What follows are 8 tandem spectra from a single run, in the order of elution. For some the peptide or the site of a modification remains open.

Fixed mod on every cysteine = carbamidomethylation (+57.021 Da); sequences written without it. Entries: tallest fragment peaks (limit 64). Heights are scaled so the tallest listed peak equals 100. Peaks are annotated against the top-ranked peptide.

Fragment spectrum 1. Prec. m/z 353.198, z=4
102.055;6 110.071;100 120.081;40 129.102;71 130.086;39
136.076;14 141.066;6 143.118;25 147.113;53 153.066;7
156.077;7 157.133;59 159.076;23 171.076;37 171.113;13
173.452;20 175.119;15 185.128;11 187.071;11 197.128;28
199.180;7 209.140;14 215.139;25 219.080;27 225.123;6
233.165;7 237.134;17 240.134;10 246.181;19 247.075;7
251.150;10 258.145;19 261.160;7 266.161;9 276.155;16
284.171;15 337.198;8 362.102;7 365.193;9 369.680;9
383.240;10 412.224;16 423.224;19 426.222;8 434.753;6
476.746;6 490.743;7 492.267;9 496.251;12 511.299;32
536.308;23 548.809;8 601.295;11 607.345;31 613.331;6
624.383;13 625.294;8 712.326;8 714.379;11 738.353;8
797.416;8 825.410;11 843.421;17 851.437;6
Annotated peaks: 147.113 -> y1 +K | 246.181 -> y2 +V | 383.240 -> y3 +H | 434.753 -> y7++ | 492.267 -> y8++ +D | 548.809 -> y9++ +L | 613.331 -> y10++ +E | 185.128 -> b2 +AL | 129.102 -> y1-H2O | 130.086 -> y1-NH3 | 157.133 -> a2 | 102.055 -> imm. E | 110.071 -> imm. H
Proposed peptide: ALELDRESLHVK
Estimated confidence: very strong, 99%
Modifications: none; Theoretical neutral mass: 1408.7674 Da; Explained intensity: 35%; Bonds covered: 7 of 11; From protein: Pyridoxine 5'-phosphate synthase (pdxJ, A0AA86DZK6)

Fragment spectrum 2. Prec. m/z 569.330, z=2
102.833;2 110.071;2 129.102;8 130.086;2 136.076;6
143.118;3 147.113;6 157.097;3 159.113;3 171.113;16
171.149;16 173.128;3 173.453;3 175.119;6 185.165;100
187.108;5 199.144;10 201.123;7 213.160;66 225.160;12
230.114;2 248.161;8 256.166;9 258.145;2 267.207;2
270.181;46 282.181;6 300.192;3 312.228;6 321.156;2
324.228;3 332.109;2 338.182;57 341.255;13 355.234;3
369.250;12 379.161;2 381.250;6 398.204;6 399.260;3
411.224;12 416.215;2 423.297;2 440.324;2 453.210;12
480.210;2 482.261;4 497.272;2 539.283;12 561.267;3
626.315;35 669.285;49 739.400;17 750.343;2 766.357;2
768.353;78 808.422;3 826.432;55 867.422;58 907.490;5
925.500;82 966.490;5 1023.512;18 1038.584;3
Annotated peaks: 147.113 -> y1 +K | 248.161 -> y2 +T | 411.224 -> y3 +Y | 482.261 -> y4 +A | 539.283 -> y5 +G | 626.315 -> y6 +S | 739.400 -> y7 +I | 826.432 -> y8 +S | 925.500 -> y9 +V | 1038.584 -> y10 +I | 213.160 -> b2 +VI | 312.228 -> b3 +V | 399.260 -> b4 +S | 129.102 -> y1-H2O | 130.086 -> y1-NH3 | 808.422 -> y8-H2O | 907.490 -> y9-H2O | 381.250 -> b4-H2O | 185.165 -> a2 | 159.113 -> VS-CO internal | 173.128 -> SI-CO internal | 187.108 -> VS internal | 201.123 -> SI internal | 258.145 -> ISG internal | 282.181 -> IVS-H2O internal | 300.192 -> IVS internal | 379.161 -> SGAY internal | 136.076 -> imm. Y
Proposed peptide: VIVSISGAYTK
Estimated confidence: very strong, 99%
Modifications: none; Theoretical neutral mass: 1136.6441 Da; Explained intensity: 50%; Bonds covered: 10 of 10
Likely also present: LGVVVTDDYR, 2+, precursor 568.80. Ions: 171.113 -> b2 | 175.119 -> y1 | 270.181 -> b3 | 338.182 -> y2 | 369.250 -> b4 | 453.210 -> y3 | 669.285 -> y5 | 768.353 -> y6 | 867.422 -> y7 | 966.490 -> y8 | 1023.512 -> y9

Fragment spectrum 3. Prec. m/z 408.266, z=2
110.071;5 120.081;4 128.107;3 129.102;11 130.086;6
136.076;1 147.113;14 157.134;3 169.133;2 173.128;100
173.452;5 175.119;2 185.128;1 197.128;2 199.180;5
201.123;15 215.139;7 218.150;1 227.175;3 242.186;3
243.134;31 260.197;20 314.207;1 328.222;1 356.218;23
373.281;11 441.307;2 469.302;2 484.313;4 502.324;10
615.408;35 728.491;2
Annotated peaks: 147.113 -> y1 +K | 260.197 -> y2 +L | 373.281 -> y3 +I | 502.324 -> y4 +E | 615.408 -> y5 +L | 728.491 -> y6 +L | 201.123 -> b2 +SL | 314.207 -> b3 +L | 129.102 -> y1-H2O | 130.086 -> y1-NH3 | 242.186 -> y2-H2O | 484.313 -> y4-H2O | 173.128 -> a2 | 199.180 -> LL-CO internal | 215.139 -> LE-CO internal | 227.175 -> LL internal | 243.134 -> LE internal | 356.218 -> LLE internal | 469.302 -> LLEI internal
Proposed peptide: SLLEILK
Estimated confidence: very strong, 99%
Modifications: none; Theoretical neutral mass: 814.5164 Da; Explained intensity: 90%; Bonds covered: 6 of 6

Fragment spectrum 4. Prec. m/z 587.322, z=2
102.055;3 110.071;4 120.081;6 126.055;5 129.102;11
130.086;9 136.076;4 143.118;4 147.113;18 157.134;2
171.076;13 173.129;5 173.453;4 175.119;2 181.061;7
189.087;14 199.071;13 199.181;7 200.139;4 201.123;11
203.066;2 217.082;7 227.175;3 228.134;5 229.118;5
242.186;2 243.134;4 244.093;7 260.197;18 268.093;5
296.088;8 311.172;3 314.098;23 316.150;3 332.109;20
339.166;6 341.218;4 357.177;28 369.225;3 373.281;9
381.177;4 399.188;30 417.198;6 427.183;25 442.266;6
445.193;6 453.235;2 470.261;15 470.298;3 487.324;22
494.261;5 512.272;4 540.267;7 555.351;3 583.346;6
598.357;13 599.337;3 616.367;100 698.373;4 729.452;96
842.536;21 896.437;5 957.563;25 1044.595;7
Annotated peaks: 147.113 -> y1 +K | 260.197 -> y2 +L | 373.281 -> y3 +L | 487.324 -> y4 +N | 616.367 -> y5 +E | 729.452 -> y6 +I | 842.536 -> y7 +L | 957.563 -> y8 +D | 1044.595 -> y9 +S | 217.082 -> b2 +ES | 332.109 -> b3 +D | 445.193 -> b4 +L | 129.102 -> y1-H2O | 130.086 -> y1-NH3 | 242.186 -> y2-H2O | 470.298 -> y4-NH3 | 598.357 -> y5-H2O | 599.337 -> y5-NH3 | 199.071 -> b2-H2O | 314.098 -> b3-H2O | 427.183 -> b4-H2O | 540.267 -> b5-H2O | 896.437 -> b8-H2O | 102.055 -> a1 | 189.087 -> a2 | 417.198 -> a4 | 199.181 -> LI-CO internal | 200.139 -> NL-CO internal | 201.123 -> DL-CO internal | 203.066 -> SD internal | 227.175 -> LI internal | 228.134 -> NL internal | 229.118 -> DL internal | 243.134 -> IE internal | 244.093 -> EN internal | 316.150 -> SDL internal | 339.166 -> IEN-H2O internal | 341.218 -> NLL internal | 357.177 -> IEN internal | 470.261 -> LIEN internal
Proposed peptide: ESDLIENLLK
Estimated confidence: very strong, 99%
Modifications: none; Theoretical neutral mass: 1172.6289 Da; Explained intensity: 81%; Bonds covered: 9 of 9

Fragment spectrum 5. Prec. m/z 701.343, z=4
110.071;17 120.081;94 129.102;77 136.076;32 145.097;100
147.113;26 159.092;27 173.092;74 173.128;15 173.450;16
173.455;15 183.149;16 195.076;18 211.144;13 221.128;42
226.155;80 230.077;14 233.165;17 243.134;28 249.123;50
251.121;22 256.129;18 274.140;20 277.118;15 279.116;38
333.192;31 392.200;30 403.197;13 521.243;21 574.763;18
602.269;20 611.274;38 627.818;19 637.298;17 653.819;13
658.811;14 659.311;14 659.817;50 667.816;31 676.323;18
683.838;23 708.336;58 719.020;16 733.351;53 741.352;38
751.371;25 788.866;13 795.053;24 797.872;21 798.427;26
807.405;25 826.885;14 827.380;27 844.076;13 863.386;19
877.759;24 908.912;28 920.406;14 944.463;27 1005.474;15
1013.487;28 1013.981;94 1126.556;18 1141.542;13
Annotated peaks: 147.113 -> y1 +K | 333.192 -> y2 +W | 798.427 -> y6 | 683.838 -> y12++ | 826.885 -> y15++ +GDN | 1013.487 -> y18++ +PLY | 173.092 -> b2 +TA | 274.140 -> b3 +T | 129.102 -> y1-H2O | 256.129 -> b3-H2O | 403.197 -> b4-H2O | 145.097 -> a2 | 110.071 -> imm. H | 120.081 -> imm. F | 136.076 -> imm. Y | 159.092 -> imm. W | 827.380 -> y15++ 13C
Proposed peptide: TATFMPKPLYGDNGSGMHVHQSIWK
Estimated confidence: strong, 90%
Modifications: none; Theoretical neutral mass: 2801.3418 Da; Explained intensity: 34%; Bonds covered: 8 of 24; From protein: Glutamine synthetase (glnA, A0AA86E056)

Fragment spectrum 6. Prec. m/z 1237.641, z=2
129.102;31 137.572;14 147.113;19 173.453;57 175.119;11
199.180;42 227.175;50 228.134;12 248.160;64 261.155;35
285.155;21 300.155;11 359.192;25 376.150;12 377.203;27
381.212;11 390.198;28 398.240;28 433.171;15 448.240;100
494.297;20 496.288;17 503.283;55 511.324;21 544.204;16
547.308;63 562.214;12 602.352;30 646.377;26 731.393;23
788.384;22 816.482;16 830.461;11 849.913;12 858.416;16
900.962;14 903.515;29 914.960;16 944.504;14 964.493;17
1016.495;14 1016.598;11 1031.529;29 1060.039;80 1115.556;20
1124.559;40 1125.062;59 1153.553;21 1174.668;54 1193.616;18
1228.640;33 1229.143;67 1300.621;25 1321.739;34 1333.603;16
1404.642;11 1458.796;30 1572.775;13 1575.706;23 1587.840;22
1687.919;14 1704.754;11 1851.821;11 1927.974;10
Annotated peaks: 147.113 -> y1 +K | 248.160 -> y2 +T | 377.203 -> y3 +E | 448.240 -> y4 +A | 547.308 -> y5 +V | 646.377 -> y6 +V | 816.482 -> y8 +GL | 903.515 -> y9 +S | 1016.598 -> y10 +L | 1174.668 -> y12 +GT | 1321.739 -> y13 +F | 1458.796 -> y14 +H | 1587.840 -> y15 +E | 1031.529 -> y19++ | 1060.039 -> y20++ +G | 1124.559 -> y21++ +E | 227.175 -> b2 +II | 788.384 -> b7 | 1016.495 -> b9 +VE | 1153.553 -> b10 +H | 1300.621 -> b11 +F | 858.416 -> b16++ | 914.960 -> b17++ +L | 1927.974 -> b18 +V | 964.493 -> b18++ | 129.102 -> y1-H2O | 359.192 -> y3-H2O | 1115.556 -> y21-H2O++ | 199.180 -> a2 | 1228.640 -> parent-H2O++ | 300.155 -> IEG internal | 376.150 -> PYD internal | 433.171 -> GPYD internal | 1125.062 -> y21++ 13C | 1229.143 -> parent-H2O++ 13C
Proposed peptide: IIEGPYDVEHFGTLSGLVVAETK
Estimated confidence: very strong, 99%
Modifications: none; Theoretical neutral mass: 2473.2741 Da; Explained intensity: 67%; Bonds covered: 18 of 22; From protein: TonB-dependent receptor (SMUL_2852, A0AA86APL6)
Likely also present: LIINGLFEGNANCDNVEVLEGGK, 2+, precursor 1238.12. Ions: 261.155 -> y3 | 390.198 -> y4 | 503.283 -> y5 | 511.324 -> b5 | 602.352 -> y6 | 731.393 -> y7 | 830.461 -> y8 | 944.504 -> y9 | 1333.603 -> y12 | 1404.642 -> y13 | 1575.706 -> y15 | 1704.754 -> y16 | 1851.821 -> y17

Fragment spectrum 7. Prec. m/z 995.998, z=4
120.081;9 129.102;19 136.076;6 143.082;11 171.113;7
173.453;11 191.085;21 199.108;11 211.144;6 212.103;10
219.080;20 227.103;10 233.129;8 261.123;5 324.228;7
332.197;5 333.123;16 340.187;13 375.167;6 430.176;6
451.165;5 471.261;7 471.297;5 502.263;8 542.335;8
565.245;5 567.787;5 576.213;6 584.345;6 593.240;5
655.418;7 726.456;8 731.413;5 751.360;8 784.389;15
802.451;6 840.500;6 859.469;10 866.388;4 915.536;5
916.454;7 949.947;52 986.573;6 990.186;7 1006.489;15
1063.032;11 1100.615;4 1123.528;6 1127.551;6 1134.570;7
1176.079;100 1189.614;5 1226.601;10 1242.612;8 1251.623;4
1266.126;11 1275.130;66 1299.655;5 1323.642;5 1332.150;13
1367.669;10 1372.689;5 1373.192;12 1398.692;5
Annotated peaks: 751.360 -> y7 | 866.388 -> y8 +D | 949.947 -> y17++ | 1006.489 -> y18++ +L | 1063.032 -> y19++ +I | 1127.551 -> y20++ +E | 1176.079 -> y21++ +P | 784.389 -> y21+++ | 1226.601 -> y22++ +T | 1275.130 -> y23++ +P | 1332.150 -> y24++ +N | 1367.669 -> y25++ +A | 219.080 -> b2 +SM | 333.123 -> b3 +N | 430.176 -> b4 +P | 593.240 -> b5 +Y | 916.454 -> b8 +PII | 1134.570 -> b10 +FA | 1373.192 -> b25++ | 1266.126 -> y23-H2O++ | 1323.642 -> y24-NH3++ | 576.213 -> b5-NH3 | 191.085 -> a2 | 565.245 -> a5 | 171.113 -> AV internal | 199.108 -> PT internal | 211.144 -> PI internal | 212.103 -> NP internal | 227.103 -> PE internal | 233.129 -> PY-CO internal | 261.123 -> PY internal | 324.228 -> PII internal | 332.197 -> IFA internal | 340.187 -> PEI internal | 375.167 -> NPY internal | 471.261 -> PYPI internal | 471.297 -> PIIF internal | 542.335 -> PIIFA internal | 584.345 -> PYPII internal | 655.418 -> PIIFAL internal | 731.413 -> PYPIIF internal | 120.081 -> imm. F | 136.076 -> imm. Y
Proposed peptide: SMNPYPIIFALANPTPEILPEEVHAVRDDVMMGTGR
Estimated confidence: very strong, 99%
Modifications: none; Theoretical neutral mass: 3979.9635 Da; Explained intensity: 79%; Bonds covered: 18 of 35; From protein: NADP-dependent malic enzyme (maeB, A0AA86AQ67)
Likely also present: KLFLTDDENLLVSVFKDDLTAFNAEK, 3+, precursor 995.86. Ions: 1123.528 -> y10 | 1189.614 -> b10 | 1251.623 -> y11 | 1398.692 -> y12

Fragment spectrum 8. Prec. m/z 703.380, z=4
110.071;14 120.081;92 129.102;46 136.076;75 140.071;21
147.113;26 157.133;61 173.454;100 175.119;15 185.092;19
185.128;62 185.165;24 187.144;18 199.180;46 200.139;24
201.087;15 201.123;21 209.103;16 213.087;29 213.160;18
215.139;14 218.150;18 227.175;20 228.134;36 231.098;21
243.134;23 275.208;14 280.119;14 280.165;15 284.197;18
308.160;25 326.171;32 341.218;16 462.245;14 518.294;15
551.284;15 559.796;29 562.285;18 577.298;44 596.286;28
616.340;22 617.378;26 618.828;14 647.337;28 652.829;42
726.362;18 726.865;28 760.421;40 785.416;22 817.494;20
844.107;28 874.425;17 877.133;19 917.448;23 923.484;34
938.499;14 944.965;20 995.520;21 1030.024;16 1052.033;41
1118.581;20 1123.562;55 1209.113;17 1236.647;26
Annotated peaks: 147.113 -> y1 +K | 275.208 -> y2 +K | 518.294 -> y4 +NE | 647.337 -> y5 +E | 760.421 -> y6 +L | 923.484 -> y7 +Y | 462.245 -> y7++ | 1123.562 -> y9 +AE | 562.285 -> y9++ | 1236.647 -> y10 +I | 618.828 -> y10++ | 785.416 -> y19+++ | 231.098 -> b2 +ET | 1118.581 -> b9 | 129.102 -> y1-H2O | 213.087 -> b2-H2O | 326.171 -> b3-H2O | 341.218 -> ILN internal | 120.081 -> imm. F | 136.076 -> imm. Y
Proposed peptide: ETILNLM[Oxidation]MRPVFIIAEYLENEKK
Estimated confidence: weak, 60%
Not ruled out: ETILNLMM[Oxidation]RPVFIIAEYLENEKK (weak, 40%)
These differ only in where the modification sits.
From protein: Transcriptional regulator, TetR family (SMUL_1358, A0AA86ALT8)

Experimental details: Species in the dataset: Sulfurospirillum multivorans and Sulfurospirillum cavolei NBRC 109482. Proteolytic enzyme: trypsin. The instrument in this experiment was Orbitrap Fusion; ions were fragmented by HCD.